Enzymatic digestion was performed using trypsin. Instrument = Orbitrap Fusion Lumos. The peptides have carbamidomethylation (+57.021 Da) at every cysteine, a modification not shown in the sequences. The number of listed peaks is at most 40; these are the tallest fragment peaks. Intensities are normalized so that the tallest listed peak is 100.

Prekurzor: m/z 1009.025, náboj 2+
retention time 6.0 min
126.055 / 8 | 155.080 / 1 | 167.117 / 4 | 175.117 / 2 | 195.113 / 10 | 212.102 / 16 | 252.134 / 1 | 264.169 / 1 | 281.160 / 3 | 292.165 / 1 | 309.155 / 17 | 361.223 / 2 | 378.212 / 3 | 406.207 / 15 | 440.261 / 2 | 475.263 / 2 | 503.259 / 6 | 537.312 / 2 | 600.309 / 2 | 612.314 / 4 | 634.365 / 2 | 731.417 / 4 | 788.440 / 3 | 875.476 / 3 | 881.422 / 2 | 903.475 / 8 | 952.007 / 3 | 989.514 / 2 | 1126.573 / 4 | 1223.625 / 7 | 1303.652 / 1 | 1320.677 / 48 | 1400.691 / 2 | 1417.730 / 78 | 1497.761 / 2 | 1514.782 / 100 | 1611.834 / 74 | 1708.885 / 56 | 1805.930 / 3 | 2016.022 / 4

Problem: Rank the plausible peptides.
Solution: GGPPPPPPPPHNSGPPPPPAR
Match confidence: 99%
Other contenders: -

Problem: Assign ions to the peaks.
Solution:
ion	m/z
int. GP	155.080
int. PP-CO	167.117
y1	175.117
int. PP	195.113
b3	212.102
int. GPP	252.134
a4	281.160
int. PPP	292.165
b4	309.155
a5	378.212
b5	406.207
y4	440.261
a6	475.263
b6	503.259
y5	537.312
b7	600.309
y12^2	612.314
y6	634.365
y7	731.417
y8	788.440
y9	875.476
y18^2	903.475
y19^2	952.007
y10	989.514
y11	1126.573
y12	1223.625
y13-NH3	1303.652
y13	1320.677
y14-NH3	1400.691
y14	1417.730
y15-NH3	1497.761
y15	1514.782
y16	1611.834
y17	1708.885
y18	1805.930

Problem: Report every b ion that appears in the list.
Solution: b3, b4, b5, b6 and b7.

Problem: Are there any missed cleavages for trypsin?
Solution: No missed sites.

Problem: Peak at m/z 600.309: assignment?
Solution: m/z 600.309: b7, the first 7 residues (GGPPPPP), charge 1+.